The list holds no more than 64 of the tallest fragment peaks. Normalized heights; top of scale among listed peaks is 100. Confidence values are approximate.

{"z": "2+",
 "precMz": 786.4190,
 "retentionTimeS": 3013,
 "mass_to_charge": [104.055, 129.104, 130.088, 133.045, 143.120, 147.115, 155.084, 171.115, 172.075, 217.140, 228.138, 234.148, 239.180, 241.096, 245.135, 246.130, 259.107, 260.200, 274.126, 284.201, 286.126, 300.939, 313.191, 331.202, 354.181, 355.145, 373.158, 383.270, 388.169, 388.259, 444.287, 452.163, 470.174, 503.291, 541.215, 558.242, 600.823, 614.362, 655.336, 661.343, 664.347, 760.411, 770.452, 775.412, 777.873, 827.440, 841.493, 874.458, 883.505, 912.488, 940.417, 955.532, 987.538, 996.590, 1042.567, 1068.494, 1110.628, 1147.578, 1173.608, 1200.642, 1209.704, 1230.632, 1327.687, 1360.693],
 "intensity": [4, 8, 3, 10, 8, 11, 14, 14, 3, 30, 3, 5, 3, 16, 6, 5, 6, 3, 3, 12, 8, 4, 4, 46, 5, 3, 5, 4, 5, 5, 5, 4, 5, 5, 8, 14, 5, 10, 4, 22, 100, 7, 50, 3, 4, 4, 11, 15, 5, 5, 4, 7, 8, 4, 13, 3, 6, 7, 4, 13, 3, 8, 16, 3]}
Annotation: 147.115 [y1+ +K], 260.200 [y2+ +I], 388.259 [y3+ +Q], 503.291 [y4+ +D], 770.452 [y7+ +PGL], 841.493 [y8+ +A], 955.532 [y9+ +N], 1042.567 [y10+ +S], 1173.608 [y11+ +M], 1230.632 [y12+ +G], 1327.687 [y13+ +P], 664.347 [y13++], 245.135 [b2+ +MI], 129.104 [y1-H2O+], 130.088 [y1-NH3+], 655.336 [y13-H2O++], 217.140 [a2+], 143.120 [internal GL-CO], 155.084 [internal PG], 171.115 [internal GL], 286.126 [internal PGM], 373.158 [internal PGMS], 558.242 [internal PGMSNA], 104.055 [immonium M]
What it could be: {"MIPGMSNAPGLDQIK": "90%"}
Modified residues: none
Molecular formula: C67H114N18O21S2
Calculated mass: 1570.7847 Da
Precursor mass error: +24.6 ppm
Matched intensity: 54%
Cleavages seen: 11 of 14
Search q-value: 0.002
Protein: Signal recognition particle protein (ffh, A0A2R8A0P3)
Protein positions: 353-367
Observed mass: 1570.823 Da

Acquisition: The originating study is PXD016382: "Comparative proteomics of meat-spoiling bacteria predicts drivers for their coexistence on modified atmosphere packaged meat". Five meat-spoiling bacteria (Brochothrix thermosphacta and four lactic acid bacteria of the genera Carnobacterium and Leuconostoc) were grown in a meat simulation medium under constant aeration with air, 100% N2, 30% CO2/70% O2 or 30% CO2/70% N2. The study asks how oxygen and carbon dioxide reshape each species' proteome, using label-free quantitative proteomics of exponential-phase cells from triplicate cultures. Sample details: material: bacterial cells; medium: meat simulation medium; time: exponential growth phase. Proteins were proteolysed with trypsin. How were the spectra acquired? On Q Exactive HF-X, using HCD.